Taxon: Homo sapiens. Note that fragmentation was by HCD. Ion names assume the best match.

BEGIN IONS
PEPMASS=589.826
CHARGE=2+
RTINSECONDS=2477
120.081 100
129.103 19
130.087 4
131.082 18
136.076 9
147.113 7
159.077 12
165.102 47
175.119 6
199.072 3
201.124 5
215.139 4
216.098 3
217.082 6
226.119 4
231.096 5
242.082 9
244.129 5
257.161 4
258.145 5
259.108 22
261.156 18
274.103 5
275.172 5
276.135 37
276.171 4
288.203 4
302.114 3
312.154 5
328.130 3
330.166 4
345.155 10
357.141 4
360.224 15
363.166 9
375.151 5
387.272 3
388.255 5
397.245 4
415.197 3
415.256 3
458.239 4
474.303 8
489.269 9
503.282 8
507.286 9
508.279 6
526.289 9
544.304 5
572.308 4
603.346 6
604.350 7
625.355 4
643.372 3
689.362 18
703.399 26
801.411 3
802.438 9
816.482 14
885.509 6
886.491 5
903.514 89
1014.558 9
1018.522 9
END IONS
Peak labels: 120.08 = imm(F), 129.10 = y1-H2O, 130.09 = y1-NH3, 147.11 = y1, 201.12 = internal SL, 215.14 = internal LT, 216.10 = internal QS, 231.10 = internal TE, 244.13 = y2-NH3, 259.11 = b2-NH3, 261.16 = y2, 276.14 = b2, 312.15 = internal TEV-H2O, 330.17 = internal TEV, 345.16 = b3-H2O, 360.22 = y3, 363.17 = b3, 415.26 = internal SLLT, 458.24 = b4-H2O, 489.27 = y4, 507.29 = y9-H2O(2+), 572.31 = b5-NH3, 703.40 = y6, 801.41 = b7-H2O, 816.48 = y7, 885.51 = y8-H2O, 886.49 = y8-NH3, 903.51 = y8
Candidate: FQSLLTEVNK
Probability correct: 99%
Modified residues: none
Formula: C53H87N13O17
Monoisotopic mass: 1177.6343 Da